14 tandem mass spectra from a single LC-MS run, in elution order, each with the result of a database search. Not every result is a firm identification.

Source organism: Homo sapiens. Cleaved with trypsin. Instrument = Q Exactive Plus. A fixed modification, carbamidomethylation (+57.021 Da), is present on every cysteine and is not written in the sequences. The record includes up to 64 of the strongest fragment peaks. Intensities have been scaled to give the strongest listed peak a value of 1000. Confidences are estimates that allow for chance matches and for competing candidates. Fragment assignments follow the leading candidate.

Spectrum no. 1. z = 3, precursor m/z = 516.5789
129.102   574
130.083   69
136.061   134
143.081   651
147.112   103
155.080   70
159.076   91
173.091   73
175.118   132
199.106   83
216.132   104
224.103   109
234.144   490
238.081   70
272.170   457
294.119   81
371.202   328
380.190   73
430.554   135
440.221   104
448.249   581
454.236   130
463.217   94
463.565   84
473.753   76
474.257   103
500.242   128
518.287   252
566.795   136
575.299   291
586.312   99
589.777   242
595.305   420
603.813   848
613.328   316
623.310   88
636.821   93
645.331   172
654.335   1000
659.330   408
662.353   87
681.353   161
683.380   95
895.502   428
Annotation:
129.10,y1-H2O+
143.08,b2+
147.11,y1+
155.08,int PG
159.08,int TG
173.09,int AT
216.13,a3+
234.14,y2+
371.20,y3+
380.19,int LEH
448.25,y8++
500.24,y4+
575.30,y11-H3PO4++
603.81,y12-H3PO4++
613.33,y5+
654.34,y13-H3PO4++
895.50,y8+
Best hit: AATGNAS(ph)PGKLEHSK
Estimated confidence: high
Runners-up: none
Chemical formula: C61H103N20O25P
Observed mass: 1546.715 Da
Order not shown by the fragments: T3-S7, P8-K10

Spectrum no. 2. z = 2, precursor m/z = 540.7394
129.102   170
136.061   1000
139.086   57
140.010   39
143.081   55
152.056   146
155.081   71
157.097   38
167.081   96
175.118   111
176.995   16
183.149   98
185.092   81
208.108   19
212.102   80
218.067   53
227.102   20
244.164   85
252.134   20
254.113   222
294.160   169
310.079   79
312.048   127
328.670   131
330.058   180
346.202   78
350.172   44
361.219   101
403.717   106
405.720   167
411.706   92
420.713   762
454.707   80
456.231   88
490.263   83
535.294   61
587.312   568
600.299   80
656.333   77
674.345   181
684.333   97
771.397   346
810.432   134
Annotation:
157.10,a2+
167.08,b2-H2O+
175.12,y1+
185.09,b2+
294.16,y5++
361.22,y3+
490.26,y4+
587.31,y5+
Best hit: PSGAT(ph)PEVSR
Estimated confidence: fairly high
Runners-up: PS(ph)GATPEVSR [very low]
Chemical formula: C41H70N13O19P
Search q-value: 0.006
Observed mass: 1079.464 Da
Order not shown by the fragments: P1-S2, G3-T5, V8-S9

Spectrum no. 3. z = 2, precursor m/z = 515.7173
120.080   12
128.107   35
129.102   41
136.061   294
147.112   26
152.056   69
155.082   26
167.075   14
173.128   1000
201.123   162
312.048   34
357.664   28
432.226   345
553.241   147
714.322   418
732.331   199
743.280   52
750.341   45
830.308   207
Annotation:
129.10,y1-H2O+
147.11,y1+
155.08,int PG
173.13,a2+
201.12,b2+
432.23,y4+
732.33,y8-H3PO4+
743.28,y7+
830.31,y8+
Best hit: SLSGSS(ph)PGMK
Estimated confidence: medium
Runners-up: SLSGS(ph)SPGMK [very low]
Observed mass: 1029.420 Da

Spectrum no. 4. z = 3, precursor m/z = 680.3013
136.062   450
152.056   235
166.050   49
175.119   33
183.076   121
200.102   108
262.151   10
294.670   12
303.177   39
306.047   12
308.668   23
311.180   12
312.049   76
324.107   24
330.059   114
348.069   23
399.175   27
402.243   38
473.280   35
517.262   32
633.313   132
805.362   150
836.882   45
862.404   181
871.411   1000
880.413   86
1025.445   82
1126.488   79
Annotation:
175.12,y1+
183.08,b2-NH3+
200.10,b2+
303.18,y3+
311.18,int PGR
402.24,y4+
473.28,y5+
633.31,y6+
805.36,y8+
871.41,y17-H3PO4++
1025.45,y10+
1126.49,y11+
Best hit: AQPGRHS(ph)VTGYGDCAVGAR
Estimated confidence: fairly high
Runners-up: AQPGRHSVT(ph)GYGDCAVGAR [very low]
Chemical formula: C80H128N29O30PS
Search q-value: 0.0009
Observed mass: 2037.882 Da
Order not shown by the fragments: A1-Q2, P3-V8, G10-Y11, G12-D13, G17-A18

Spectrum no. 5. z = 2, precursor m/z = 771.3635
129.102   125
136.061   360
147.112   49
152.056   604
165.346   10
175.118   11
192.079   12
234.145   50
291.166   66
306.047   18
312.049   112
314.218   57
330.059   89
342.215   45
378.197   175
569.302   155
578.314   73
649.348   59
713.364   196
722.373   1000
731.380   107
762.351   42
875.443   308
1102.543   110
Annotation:
129.10,y1-H2O+
147.11,y1+
234.15,y2+
291.17,y3+
314.22,a4+
342.22,b4+
378.20,y4+
569.30,b7-H3PO4+
578.31,y6+
649.35,y7+
722.37,p-H3PO4++
762.35,p-H2O++
875.44,y9+
1102.54,y12-H3PO4+
Best hit: KGGVTGS(ph)PEASISGSK
Estimated confidence: fairly high
Runners-up: KGGVT(ph)GSPEASISGSK [very low]
Chemical formula: C60H105N18O27P
Observed mass: 1540.712 Da
Order not shown by the fragments: K1-V4, T5-S7, P8-E9, S11-I12

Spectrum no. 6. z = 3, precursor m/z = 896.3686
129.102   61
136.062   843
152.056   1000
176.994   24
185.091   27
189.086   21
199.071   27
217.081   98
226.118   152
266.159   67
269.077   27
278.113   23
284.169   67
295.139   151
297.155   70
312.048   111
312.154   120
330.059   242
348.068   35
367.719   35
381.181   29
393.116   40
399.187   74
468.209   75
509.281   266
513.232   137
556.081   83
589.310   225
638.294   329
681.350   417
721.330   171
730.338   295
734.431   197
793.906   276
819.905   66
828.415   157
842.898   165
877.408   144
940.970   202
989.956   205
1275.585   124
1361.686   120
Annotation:
129.10,y1-H2O+
185.09,int PS
189.09,a2+
199.07,b2-H2O+
217.08,b2+
226.12,int PQ
266.16,y2-H2O+
278.11,int YN
284.17,y2+
312.15,b3-H2O+
367.72,y6++
393.12,int PQS(ph)
399.19,b4-H3PO4+
509.28,y4+
513.23,b5-H3PO4+
589.31,y10-H3PO4++
638.29,y10++
681.35,y12-H3PO4++
721.33,y12-H2O++
730.34,y12++
734.43,y6+
793.91,y14-H3PO4++
842.90,y14++
877.41,y15-H3PO4++
989.96,y17-H3PO4++
1275.59,y10+
1361.69,y12-H3PO4+
Best hit: DTLS(ph)NPQS(ph)PQPSPYNS(ph)PKPQHK
Estimated confidence: fairly high
Runners-up: none
Chemical formula: C106H166N31O45P3
Observed mass: 2686.084 Da
Order not shown by the fragments: D1-T2, L3-S8, P9-Q10, P11-S12, P13-S16, P17-K18, P19-Q20, H21-K22

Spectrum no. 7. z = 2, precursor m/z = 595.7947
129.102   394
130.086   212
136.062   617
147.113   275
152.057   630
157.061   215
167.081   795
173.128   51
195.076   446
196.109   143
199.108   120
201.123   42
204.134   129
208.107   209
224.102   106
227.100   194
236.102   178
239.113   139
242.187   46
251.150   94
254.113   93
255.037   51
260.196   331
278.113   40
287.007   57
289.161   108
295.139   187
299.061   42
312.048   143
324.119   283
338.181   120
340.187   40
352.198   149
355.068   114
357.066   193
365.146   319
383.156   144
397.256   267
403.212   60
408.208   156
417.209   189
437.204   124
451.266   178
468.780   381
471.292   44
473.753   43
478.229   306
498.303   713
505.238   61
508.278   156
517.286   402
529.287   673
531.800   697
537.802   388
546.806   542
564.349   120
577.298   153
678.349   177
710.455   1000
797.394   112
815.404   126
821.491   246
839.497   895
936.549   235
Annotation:
129.10,y1-H2O+
130.09,y1-NH3+
147.11,y1+
157.06,b2-H3PO4+
242.19,y2-H2O+
254.11,b3-H3PO4+
255.04,b2+
260.20,y2+
338.18,int VTH
340.19,int PEL
352.20,int THL
383.16,b4-H3PO4+
397.26,y3+
417.21,b8-H3PO4++
451.27,int LVTH
468.78,y8++
473.75,b9-H3PO4++
498.30,y4+
546.81,p-H3PO4++
710.46,y6+
821.49,y7-H2O+
839.50,y7+
936.55,y8+
Best hit: SS(ph)PELVTHLK
Estimated confidence: medium
Runners-up: S(ph)SPELVTHLK [very low]
Observed mass: 1189.575 Da

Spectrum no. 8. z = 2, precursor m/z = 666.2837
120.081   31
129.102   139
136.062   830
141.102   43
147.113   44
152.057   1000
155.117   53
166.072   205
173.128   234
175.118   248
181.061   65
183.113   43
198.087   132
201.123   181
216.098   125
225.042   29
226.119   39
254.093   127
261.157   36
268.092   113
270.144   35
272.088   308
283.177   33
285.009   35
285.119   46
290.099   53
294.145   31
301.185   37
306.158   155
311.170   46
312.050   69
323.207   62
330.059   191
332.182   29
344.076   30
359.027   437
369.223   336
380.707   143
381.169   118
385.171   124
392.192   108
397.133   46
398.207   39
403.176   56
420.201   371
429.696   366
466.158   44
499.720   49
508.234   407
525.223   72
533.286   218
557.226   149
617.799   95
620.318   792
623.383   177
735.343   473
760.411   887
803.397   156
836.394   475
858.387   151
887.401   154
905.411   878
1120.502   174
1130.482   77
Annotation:
173.13,a2+
175.12,y1+
183.11,b2-H2O+
201.12,b2+
301.19,a3+
306.16,y2+
311.17,b3-H2O+
403.18,y3-NH3+
420.20,y3+
533.29,y4+
557.23,y9-H2O++
620.32,y5+
735.34,y6+
836.39,y7+
905.41,y8-H3PO4+
1120.50,y10-H3PO4+
Best hit: LSQS(ph)TDSLNMR
Estimated confidence: high
Runners-up: none
Chemical formula: C49H87N16O23PS
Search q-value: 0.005
Observed mass: 1330.553 Da
Order not shown by the fragments: L1-S2, Q3-S4

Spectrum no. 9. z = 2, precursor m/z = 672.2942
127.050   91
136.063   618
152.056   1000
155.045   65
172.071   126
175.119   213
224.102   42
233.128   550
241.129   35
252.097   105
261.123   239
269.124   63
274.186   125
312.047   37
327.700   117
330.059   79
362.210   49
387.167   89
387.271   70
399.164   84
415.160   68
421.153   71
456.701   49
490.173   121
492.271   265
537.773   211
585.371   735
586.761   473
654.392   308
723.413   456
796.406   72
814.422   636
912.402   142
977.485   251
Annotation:
155.05,b2-NH3+
172.07,b2+
175.12,y1+
233.13,int PY-CO
241.13,a3+
252.10,b3-NH3+
261.12,int PY
269.12,b3+
274.19,y2+
327.70,y6-H3PO4++
387.27,y3+
415.16,b4-NH3+
421.15,int PYC
456.70,y7++
537.77,y9-H3PO4++
585.37,y5+
586.76,y9++
654.39,y6-H3PO4+
814.42,y7-H3PO4+
912.40,y7+
977.49,y8-H3PO4+
Best hit: GNPYCS(ph)PTLVR
Estimated confidence: high
Runners-up: none
Chemical formula: C54H87N16O20PS
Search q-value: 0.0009
Observed mass: 1342.574 Da
Order not shown by the fragments: G1-N2, C5-S6, P7-T8

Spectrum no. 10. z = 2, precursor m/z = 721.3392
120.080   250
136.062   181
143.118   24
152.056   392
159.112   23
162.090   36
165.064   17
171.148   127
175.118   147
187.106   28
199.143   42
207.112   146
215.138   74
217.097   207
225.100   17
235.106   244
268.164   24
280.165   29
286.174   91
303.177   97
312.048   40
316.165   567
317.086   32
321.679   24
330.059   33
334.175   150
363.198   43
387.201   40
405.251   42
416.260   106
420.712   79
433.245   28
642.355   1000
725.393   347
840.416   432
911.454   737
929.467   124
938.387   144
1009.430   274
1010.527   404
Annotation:
120.08,F immonium
159.11,int SV-CO
171.15,int VV-CO
175.12,y1+
187.11,int SV
199.14,int VV
207.11,a2+
217.10,b2-H2O+
235.11,b2+
268.16,int SVV-H2O
286.17,int SVV
303.18,y2+
316.17,b3-H2O+
334.18,b3+
363.20,y6-H3PO4++
405.25,a4+
416.26,y3+
420.71,y7-H3PO4++
433.25,b4+
642.36,y5+
725.39,y6-H3PO4+
840.42,y7-H3PO4+
911.45,y8-H3PO4+
938.39,y7+
1009.43,y8+
1010.53,y9-H3PO4+
Best hit: FSVVADT(ph)PELQR
Estimated confidence: high
Runners-up: none
Chemical formula: C60H97N16O23P
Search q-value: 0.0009
Observed mass: 1440.664 Da
Order not shown by the fragments: F1-S2, D6-T7, P8-E9

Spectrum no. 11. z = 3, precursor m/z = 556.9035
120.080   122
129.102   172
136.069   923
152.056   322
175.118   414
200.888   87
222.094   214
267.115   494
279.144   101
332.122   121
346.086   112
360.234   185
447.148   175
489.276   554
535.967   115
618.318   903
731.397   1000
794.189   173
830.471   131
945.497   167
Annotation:
120.08,F immonium
175.12,y1+
267.12,a2+
360.23,y3+
489.28,y4+
618.32,y5+
731.40,y6+
830.47,y7+
945.50,y8+
Best hit: MYS(ph)FDDVLEEGKR
Estimated confidence: medium
Runners-up: MY(ph)SFDDVLEEGKR [very low]
Observed mass: 1667.689 Da

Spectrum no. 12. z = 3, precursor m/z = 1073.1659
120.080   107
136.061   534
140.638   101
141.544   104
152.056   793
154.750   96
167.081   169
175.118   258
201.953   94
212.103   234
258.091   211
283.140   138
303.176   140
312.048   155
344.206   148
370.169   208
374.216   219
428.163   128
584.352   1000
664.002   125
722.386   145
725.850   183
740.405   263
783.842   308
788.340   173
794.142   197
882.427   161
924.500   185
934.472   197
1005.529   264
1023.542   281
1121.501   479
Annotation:
120.08,F immonium
175.12,y1+
212.10,int PN
258.09,int PC
283.14,int PNA
303.18,y2+
370.17,int SPNA
374.22,y3+
584.35,y5+
740.41,y7-H3PO4+
783.84,y13++
934.47,b9+
1023.54,y9-H3PO4+
1121.50,y9+
Best hit: LSPSGHQNLFLSPNASPCTSPWSS(ph)PLAQR picked at isotope +1
Estimated confidence: medium
Runners-up: LSPSGHQNLFLSPNASPCTSPWS(ph)SPLAQR picked at isotope +1 [very low]; LSPSGHQNLFLSPN(deam)ASPCTSPWS(ph)SPLAQR [very low]
Observed mass: 3216.476 Da (M+1 peak)

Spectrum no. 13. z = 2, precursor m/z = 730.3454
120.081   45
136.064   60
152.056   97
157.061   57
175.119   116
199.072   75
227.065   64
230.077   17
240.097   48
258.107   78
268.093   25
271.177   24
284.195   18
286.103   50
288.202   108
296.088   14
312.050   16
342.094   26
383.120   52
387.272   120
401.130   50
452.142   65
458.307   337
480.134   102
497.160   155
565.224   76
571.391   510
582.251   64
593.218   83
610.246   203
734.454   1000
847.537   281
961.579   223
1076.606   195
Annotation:
157.06,b2-H3PO4+
175.12,y1+
230.08,int DN
271.18,y2-NH3+
284.20,int LAV
286.10,b3-H3PO4+
288.20,y2+
387.27,y3+
401.13,b4-H3PO4+
458.31,y4+
571.39,y5+
734.45,y6+
847.54,y7+
961.58,y8+
1076.61,y9+
Best hit: SS(ph)EDNLYLAVLR
Estimated confidence: medium
Runners-up: S(ph)SEDNLYLAVLR [very low]
Observed mass: 1458.676 Da

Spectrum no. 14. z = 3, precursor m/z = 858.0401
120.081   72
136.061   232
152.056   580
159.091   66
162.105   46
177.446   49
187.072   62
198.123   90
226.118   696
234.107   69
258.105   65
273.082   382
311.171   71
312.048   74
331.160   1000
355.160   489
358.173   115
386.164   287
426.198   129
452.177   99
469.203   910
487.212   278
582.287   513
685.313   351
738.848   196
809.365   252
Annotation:
159.09,W immonium
187.07,int AD
198.12,int PQ-CO
226.12,int PQ
234.11,y2+
258.11,int QE
273.08,b2+
331.16,y3+
355.16,int PQE
358.17,a3+
386.16,b3+
426.20,int EAPQ
469.20,b4-H2O+
487.21,b4+
582.29,b5-H2O+
685.31,y6+
Best hit: (carb)-DNLTLWTADNAGEEGGEAPQEPQS
Estimated confidence: very low
Runners-up: none
Observed mass: 2571.098 Da